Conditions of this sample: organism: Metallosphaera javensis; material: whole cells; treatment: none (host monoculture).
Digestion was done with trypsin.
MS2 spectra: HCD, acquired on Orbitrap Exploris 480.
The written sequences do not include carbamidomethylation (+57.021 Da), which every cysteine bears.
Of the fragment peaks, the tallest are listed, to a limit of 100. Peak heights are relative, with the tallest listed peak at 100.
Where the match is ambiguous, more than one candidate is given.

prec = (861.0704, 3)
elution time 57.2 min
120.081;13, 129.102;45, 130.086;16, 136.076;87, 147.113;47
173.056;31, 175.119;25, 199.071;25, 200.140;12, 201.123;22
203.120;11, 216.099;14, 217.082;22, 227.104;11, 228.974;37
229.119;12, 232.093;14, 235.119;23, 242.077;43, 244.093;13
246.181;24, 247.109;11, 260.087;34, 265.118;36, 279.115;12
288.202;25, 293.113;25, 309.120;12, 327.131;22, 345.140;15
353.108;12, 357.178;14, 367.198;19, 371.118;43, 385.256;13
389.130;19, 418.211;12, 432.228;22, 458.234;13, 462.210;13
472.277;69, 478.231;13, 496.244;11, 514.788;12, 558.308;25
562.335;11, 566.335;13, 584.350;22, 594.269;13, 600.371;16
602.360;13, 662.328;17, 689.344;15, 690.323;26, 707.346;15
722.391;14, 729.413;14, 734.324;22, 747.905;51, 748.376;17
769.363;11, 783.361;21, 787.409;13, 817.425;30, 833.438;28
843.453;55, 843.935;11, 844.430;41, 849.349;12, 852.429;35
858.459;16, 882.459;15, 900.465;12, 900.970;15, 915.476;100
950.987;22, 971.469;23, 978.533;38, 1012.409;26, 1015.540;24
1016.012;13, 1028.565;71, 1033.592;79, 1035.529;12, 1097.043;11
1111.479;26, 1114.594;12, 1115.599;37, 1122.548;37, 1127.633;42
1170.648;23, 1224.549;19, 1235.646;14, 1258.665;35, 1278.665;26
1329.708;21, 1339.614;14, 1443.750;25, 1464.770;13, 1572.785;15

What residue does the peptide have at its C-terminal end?
Lysine, symbol K.

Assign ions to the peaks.
147.113 (y1), 246.181 (y2), 472.277 (y4), 600.371 (y5), 729.413 (y6), 858.459 (y7), 915.476 (y8), 1028.565 (y9), 514.788 (y9^2), 1127.633 (y10), 1258.665 (y11), 1329.708 (y12), 1443.750 (y13), 1572.785 (y14), 843.453 (y15^2), 900.465 (y16^2), 950.987 (y17^2), 1097.043 (y19^2), 173.056 (b2), 260.087 (b3), 389.130 (b4), 129.102 (y1-18), 130.086 (y1-17), 242.077 (b3-18), 371.118 (b4-18), 232.093 (a3), 327.131 (ETN-18 internal), 345.140 (ETN internal), 357.178 (NLE internal), 136.076 (Imm-Y), 900.970 (y16^2 13C)

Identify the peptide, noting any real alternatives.
DGSEYETNLENAMVIGEEKPEVK - almost certain

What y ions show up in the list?
y1, y2, y4, y5, y6, y7, y8, y9, y10, y11, y12, y13, y14, y15, y16, y17 and y19.

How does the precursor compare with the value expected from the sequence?
The m/z should be 861.0707 in theory, so the error is -0.3 ppm.

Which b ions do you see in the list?
b2, b3 and b4.